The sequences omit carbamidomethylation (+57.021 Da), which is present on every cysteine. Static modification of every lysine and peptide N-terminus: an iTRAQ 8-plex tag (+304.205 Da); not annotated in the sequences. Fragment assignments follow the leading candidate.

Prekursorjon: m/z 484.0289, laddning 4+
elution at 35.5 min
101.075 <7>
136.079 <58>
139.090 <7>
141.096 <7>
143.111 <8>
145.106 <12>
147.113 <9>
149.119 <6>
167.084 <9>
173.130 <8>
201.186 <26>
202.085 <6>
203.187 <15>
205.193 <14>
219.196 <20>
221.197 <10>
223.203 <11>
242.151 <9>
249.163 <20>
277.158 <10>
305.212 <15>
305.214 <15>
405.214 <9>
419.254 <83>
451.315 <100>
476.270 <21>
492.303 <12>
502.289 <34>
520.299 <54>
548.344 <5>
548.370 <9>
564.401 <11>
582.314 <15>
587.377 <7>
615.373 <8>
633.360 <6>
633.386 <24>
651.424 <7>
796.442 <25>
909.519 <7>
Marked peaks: 451.315 (y1), 419.254 (b1), 520.299 (b2), 502.289 (b2-H2O), 796.442 (b4), 633.386 (b3), 305.212 (intact tag), 492.303 (a2), 564.401 (y2), 242.151 (int. LQ), 615.373 (b3-H2O), 651.424 (y3), 909.519 (b5)
Proposed peptides:
1. NTLYLQMNSLK (0.50)
2. NTIYLQMNSLK (0.50)
Measured neutral mass: 1932.086 Da

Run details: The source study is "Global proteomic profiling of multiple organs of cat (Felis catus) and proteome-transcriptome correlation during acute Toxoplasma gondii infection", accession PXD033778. Sample source (organism): Felis catus. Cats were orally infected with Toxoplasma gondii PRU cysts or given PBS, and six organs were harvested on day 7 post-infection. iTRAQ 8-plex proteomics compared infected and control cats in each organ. Recorded for this sample: time: 7 days post-infection. The protein sample was treated with trypsin for digestion. Instrument of acquisition: TripleTOF 5600.